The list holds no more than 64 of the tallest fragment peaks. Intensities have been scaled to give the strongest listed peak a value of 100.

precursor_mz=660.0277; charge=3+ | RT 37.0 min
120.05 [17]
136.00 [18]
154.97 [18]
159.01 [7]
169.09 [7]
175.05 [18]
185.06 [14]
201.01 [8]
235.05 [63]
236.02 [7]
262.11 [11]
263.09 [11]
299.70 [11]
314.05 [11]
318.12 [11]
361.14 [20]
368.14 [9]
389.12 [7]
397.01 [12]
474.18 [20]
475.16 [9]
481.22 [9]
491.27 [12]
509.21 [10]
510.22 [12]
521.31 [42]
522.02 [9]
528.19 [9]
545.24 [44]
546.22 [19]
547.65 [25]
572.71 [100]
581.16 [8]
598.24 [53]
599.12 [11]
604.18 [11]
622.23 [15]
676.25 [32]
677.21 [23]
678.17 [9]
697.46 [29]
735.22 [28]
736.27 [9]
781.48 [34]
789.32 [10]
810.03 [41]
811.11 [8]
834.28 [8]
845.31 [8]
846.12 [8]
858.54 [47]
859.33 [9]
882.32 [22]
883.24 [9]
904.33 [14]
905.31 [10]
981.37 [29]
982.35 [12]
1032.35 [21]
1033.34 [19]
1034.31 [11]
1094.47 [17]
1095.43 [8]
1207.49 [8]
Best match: DFPGPAWLLVFHPNVLR
How sure: 0.99
Alternative assignments: -
Mods: none; Elemental formula: C97H140N24O21; Monoisotopic mass: 1977.0625 Da; Explained intensity: 61%; Backbone bonds with an ion: 12 of 16; Precursor neutral mass: 1977.061 Da; Order not fixed by the main ion series: D1-F2, P5-A6, P13-V15
Assigned peaks:
572.71  y(15)³⁺
235.05  a(2)
598.24  y(5)
858.54  y(15)²⁺
521.31  y(13)³⁺
810.03  y(14)²⁺
781.48  y(13)²⁺
981.37  y(8)
697.46  y(11)²⁺
735.22  y(6)
547.65  y(9)²⁺
882.32  y(7)
175.05  y(1)
120.05  F immonium
1094.47  y(9)
622.23  b(11)²⁺
982.35  y(8) iso1
491.27  y(8)²⁺
599.12  y(5) iso1
299.70  y(5)²⁺
263.09  b(2)
604.18  y(10)²⁺
736.27  y(6) iso1
883.24  y(7) iso1
368.14  y(6)²⁺
1095.43  y(9) iso1
846.12  b(15)²⁺
581.16  y(5)-NH3
1207.49  y(10)
389.12  a(4)
159.01  W immonium

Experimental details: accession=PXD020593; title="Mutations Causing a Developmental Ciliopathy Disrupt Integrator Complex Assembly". The study's record names Drosophila melanogaster and Homo sapiens. Protease for the digest: trypsin. Analysis was carried out on Orbitrap Fusion. Expect fragment mass errors of up to 0.5 m/z.